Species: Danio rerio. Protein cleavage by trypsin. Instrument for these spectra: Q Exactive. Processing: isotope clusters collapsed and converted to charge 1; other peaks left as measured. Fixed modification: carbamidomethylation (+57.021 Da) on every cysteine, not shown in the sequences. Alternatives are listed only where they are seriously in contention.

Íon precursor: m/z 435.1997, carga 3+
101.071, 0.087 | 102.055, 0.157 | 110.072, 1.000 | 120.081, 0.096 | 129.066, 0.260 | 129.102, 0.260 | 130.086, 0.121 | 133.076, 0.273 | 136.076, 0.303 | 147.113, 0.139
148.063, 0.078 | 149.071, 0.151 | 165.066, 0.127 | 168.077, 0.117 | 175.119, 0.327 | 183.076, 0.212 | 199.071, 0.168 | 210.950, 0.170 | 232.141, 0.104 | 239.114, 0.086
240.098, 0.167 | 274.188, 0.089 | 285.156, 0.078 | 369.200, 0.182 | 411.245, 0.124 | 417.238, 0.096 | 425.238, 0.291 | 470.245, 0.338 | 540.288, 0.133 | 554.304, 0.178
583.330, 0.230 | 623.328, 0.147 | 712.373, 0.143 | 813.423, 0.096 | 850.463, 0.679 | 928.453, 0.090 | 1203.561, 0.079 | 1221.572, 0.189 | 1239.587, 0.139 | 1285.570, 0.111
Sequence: HTNYTM(ox)EHVR (99%)
Modified residues: oxidation on M6
Molecular formula: C54H82N18O18S
Calculated monoisotopic mass: 1302.5775 Da
Precursor mass error: -0.2 ppm
Intensity explained: 32%
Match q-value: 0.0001
Precursor neutral mass: 1302.577 Da
Peak identities: 175.119 = y1, 274.188 = y2, 411.245 = y3, 540.288 = y4, 239.114 = b2, 623.328 = y5-CH4SO, 168.077 = b3-H2O++, 102.055 = immonium E, 110.072 = immonium H, 136.076 = immonium Y